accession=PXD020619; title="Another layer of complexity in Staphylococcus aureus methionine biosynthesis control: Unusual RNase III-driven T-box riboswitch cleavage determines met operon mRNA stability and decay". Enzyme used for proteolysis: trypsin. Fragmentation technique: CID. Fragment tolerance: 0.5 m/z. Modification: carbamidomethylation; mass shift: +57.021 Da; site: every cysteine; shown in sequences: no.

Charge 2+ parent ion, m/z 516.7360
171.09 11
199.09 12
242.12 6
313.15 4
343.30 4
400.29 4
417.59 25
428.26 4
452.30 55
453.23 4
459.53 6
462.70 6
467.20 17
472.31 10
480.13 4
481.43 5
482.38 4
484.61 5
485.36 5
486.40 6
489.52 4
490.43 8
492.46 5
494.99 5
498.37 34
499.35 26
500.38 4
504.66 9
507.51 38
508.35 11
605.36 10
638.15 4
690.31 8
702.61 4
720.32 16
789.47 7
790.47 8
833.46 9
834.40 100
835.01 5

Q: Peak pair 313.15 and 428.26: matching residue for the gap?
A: It works out to 115.11, which fits aspartate (D) (residue mass 115.03).

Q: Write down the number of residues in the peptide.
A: It contains 9 residues.

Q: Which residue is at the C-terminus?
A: Arginine, written R.

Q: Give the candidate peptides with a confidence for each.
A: {"VVNDDM[Oxidation]TGR[Label:13C(6)15N(4)]": "99%"}

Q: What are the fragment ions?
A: 171.09 -> a2; 199.09 -> b2; 242.12 -> y2; 313.15 -> b3; 343.30 -> y3; 400.29 -> a4; 417.59 -> y7 2+; 428.26 -> b4; 467.20 -> y8 2+; 472.31 -> y4-H2O; 490.43 -> y4; 507.51 -> parent-H2O 2+; 605.36 -> y5; 690.31 -> b6; 720.32 -> y6; 834.40 -> y7

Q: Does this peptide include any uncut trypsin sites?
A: No.

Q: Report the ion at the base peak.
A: At m/z 834.40 the ion is y7, which denotes the last 7 residues (NDDMTGR), charge 1+.

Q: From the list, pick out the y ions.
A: y2, y3, y4, y5, y6, y7 and y8.

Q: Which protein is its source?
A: Protein/nucleic acid deglycase HchA (hchA, A6QEK3), residues 250 to 258.